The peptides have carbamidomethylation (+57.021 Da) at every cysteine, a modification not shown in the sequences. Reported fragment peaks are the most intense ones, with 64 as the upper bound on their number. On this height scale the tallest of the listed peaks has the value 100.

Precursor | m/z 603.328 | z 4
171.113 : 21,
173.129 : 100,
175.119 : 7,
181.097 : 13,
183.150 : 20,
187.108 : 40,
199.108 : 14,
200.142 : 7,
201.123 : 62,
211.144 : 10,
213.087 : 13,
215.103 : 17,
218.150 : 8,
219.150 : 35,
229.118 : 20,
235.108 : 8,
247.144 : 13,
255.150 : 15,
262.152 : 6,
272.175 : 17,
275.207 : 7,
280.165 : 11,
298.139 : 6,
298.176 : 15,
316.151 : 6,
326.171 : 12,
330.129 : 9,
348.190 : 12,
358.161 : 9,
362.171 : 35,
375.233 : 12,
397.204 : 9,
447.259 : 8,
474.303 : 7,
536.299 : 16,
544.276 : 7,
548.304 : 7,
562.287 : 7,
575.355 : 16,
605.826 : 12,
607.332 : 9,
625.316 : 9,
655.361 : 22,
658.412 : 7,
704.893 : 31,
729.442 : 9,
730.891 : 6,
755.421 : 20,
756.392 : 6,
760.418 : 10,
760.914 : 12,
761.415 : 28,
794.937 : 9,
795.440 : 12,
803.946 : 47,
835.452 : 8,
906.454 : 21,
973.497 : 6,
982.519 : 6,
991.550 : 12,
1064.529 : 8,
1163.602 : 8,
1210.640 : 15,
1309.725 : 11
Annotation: {"y2 +KK": 275.207, "y9(2+)": 548.304, "y10 +D": 1210.640, "y10(2+)": 605.826, "y11 +V": 1309.725, "y11(2+)": 655.361, "y12(2+) +V": 704.893, "y13(2+) +T": 755.421, "y14(2+) +P": 803.946, "y14(3+)": 536.299, "y17(2+) +DLE": 982.519, "b2 +SI": 201.123, "b3 +F": 348.190, "b4 +V": 447.259, "b5 +D": 562.287, "y14-18(2+)": 794.937, "y14-17(2+)": 795.440, "b5-18": 544.276, "a2": 173.129, "internal-PT-28": 171.113, "internal-PT-18": 181.097, "internal-VD-28": 187.108, "internal-PT": 199.108, "internal-VD": 215.103, "internal-FV-28": 219.150, "internal-DL": 229.118, "internal-FV": 247.144, "internal-PTV-18": 280.165, "internal-PTV": 298.176, "internal-DLE": 358.161, "internal-FVD": 362.171}
Best hit: SIFVDLEPTVVDEIRTGTYKK
Conf.: 99%
Elemental formula: C109H176N26O35
Share of listed intensity explained: 65%
Bonds covered: 11 of 20
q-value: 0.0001

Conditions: The study covers Caenorhabditis elegans and Homo sapiens. Digestion was done with trypsin. Spectra from Q Exactive HF, fragmentation method HCD.